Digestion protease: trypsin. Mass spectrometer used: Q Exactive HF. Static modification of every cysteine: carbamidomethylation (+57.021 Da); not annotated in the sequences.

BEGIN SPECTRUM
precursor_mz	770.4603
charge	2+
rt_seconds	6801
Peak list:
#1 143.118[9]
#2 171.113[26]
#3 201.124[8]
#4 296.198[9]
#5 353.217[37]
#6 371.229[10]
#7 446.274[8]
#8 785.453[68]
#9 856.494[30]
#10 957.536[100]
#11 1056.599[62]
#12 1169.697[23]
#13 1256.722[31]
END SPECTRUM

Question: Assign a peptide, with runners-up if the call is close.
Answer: AVISLVTAPLESLAR
Confidence: confident, 99%
Could also be: none

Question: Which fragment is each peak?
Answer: 143.118 a2; 171.113 b2; 201.124 IS internal; 353.217 b4-H2O; 371.229 b4; 446.274 y4; 785.453 y7; 856.494 y8; 957.536 y9; 1056.599 y10; 1169.697 y11; 1256.722 y12

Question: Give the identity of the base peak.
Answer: It is y9 at m/z 957.536: the last 9 residues (TAPLESLAR), charge 1+.

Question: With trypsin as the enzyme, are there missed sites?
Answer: No site was missed.

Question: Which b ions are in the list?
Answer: b2 and b4.

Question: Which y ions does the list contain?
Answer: y4, y7, y8, y9, y10, y11 and y12.